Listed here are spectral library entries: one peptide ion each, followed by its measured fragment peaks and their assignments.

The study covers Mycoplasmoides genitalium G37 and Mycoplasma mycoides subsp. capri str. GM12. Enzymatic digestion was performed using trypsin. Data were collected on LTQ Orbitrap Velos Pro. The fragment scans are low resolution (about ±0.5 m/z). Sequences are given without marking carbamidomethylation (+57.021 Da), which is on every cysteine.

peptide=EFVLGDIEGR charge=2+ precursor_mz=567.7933
358.09  18.25, 358.17  22.39 [b3-H2O], 358.26  15.75, 376.17  15.60 [b3], 376.26  14.53,
466.17  18.24, 466.26  33.69, 466.34  31.30, 466.42  15.14, 471.26  21.06 [b4-H2O],
471.34  18.32, 474.26  17.19, 474.34  18.18 [y4], 523.26  18.09, 523.34  15.77,
550.26  25.29, 550.34  32.57, 550.43  24.13, 589.34  15.92 [y5], 622.34  16.30,
646.18  32.52, 646.26  73.39, 646.35  100.00 [y6], 646.43  84.03, 646.51  46.41,
646.60  19.98, 735.43  16.74, 735.51  15.43, 756.43  14.71 [b7-H2O], 759.26  29.37,
759.35  59.81, 759.43  63.33 [y7], 759.51  50.29, 759.60  22.01, 858.35  18.55,
858.43  16.03, 858.52  31.25 [y8], 858.60  14.21, 1099.34  16.60, 1517.35  22.96
Probability correct: 99%